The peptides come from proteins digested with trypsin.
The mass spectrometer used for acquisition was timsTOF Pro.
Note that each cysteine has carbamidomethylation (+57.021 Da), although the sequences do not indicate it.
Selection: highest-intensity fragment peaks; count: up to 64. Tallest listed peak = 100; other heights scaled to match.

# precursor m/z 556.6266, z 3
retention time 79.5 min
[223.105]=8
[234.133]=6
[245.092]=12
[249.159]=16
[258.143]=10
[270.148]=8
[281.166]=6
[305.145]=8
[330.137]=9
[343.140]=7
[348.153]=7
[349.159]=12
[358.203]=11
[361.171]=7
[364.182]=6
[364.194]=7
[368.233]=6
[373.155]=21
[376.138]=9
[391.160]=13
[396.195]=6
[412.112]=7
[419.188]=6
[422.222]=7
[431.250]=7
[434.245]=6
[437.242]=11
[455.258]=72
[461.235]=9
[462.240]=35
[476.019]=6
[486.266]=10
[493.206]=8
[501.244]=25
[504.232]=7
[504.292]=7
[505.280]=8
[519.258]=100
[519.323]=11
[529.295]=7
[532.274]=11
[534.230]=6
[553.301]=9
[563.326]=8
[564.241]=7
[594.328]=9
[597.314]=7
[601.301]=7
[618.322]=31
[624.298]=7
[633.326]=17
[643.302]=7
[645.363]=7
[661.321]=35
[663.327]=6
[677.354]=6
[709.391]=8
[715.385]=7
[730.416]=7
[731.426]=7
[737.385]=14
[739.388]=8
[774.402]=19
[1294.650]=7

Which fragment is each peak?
[(519.258, "y4"), (618.322, "y5 +V"), (1294.650, "y11"), (461.235, "b4"), (624.298, "b5 +Y"), (737.385, "b6 +L"), (258.143, "y2-NH3"), (358.203, "y3-CH4SO"), (455.258, "y4-CH4SO"), (501.244, "y4-H2O"), (601.301, "y5-NH3"), (422.222, "y7-NH3²⁺"), (249.159, "a2"), (709.391, "a6"), (348.153, "PSY internal"), (364.182, "SYL internal"), (532.274, "PSYLA internal")]

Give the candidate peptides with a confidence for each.
1. YIPSYLAELVPM(+15.99)QK (prob. 99%)

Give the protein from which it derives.
Vitellogenin (LOC100136426, A0A1S3P927, Salmo salar), residues 1305 to 1318; number of other genes with the same peptide: 1.

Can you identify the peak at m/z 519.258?
At m/z 519.258 the ion is y4, which denotes the last 4 residues (PMQK), charge 1+.